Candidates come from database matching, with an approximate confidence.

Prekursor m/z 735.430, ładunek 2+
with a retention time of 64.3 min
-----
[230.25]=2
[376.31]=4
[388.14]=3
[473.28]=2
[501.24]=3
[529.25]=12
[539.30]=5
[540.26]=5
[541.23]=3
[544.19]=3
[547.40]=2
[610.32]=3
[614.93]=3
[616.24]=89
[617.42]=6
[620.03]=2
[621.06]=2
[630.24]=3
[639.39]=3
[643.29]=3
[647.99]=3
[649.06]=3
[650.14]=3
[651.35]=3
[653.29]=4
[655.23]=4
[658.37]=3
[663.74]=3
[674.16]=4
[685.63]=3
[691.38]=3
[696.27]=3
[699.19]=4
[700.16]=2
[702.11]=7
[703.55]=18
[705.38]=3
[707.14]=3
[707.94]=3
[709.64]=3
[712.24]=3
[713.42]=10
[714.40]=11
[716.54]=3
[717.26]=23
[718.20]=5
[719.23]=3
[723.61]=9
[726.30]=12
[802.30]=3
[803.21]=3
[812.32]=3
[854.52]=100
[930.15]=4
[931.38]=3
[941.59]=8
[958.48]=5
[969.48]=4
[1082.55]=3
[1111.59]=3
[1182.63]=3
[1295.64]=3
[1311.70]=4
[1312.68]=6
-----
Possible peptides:
1. (tmt)-GTLDPVEK(ac)ALR (99%)
Monoisotopic mass: 1468.8452 Da
Cleavages seen: 9 of 10
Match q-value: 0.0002
Protein match: Heat shock cognate 71 kDa protein (HSPA8, P11142)
Observed mass: 1468.845 Da
Residues whose order the peaks leave open: G1-T2
Peaks accounted for: b2 = 388.14, a3 = 473.28, b3 = 501.24, y4 = 529.25, b4 = 616.24, b4+i = 617.42, y5 = 658.37, b5 = 713.42, precursor-H2O(2+) = 726.30, b6 = 812.32, y7 = 854.52, b7 = 941.59, y8 = 969.48, y9 = 1082.55, b8 = 1111.59, b9 = 1182.63, b10 = 1295.64

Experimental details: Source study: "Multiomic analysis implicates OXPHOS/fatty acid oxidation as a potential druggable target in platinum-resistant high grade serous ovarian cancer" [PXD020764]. organism=Homo sapiens. Recorded for this sample: material: cells; health: high grade serous ovarian cancer; extract: acetyl-lysine peptide enrichment (acetylome); multiplexed conditions: cell line pairs (platinum-sensitive and resistant), carboplatin 8 h, 24 h or vehicle, plus bridge channel. Digestion was done with trypsin. Tandem mass spectra were obtained on Orbitrap Fusion by means of CID fragmentation. Expect fragment mass errors of up to 0.5 m/z.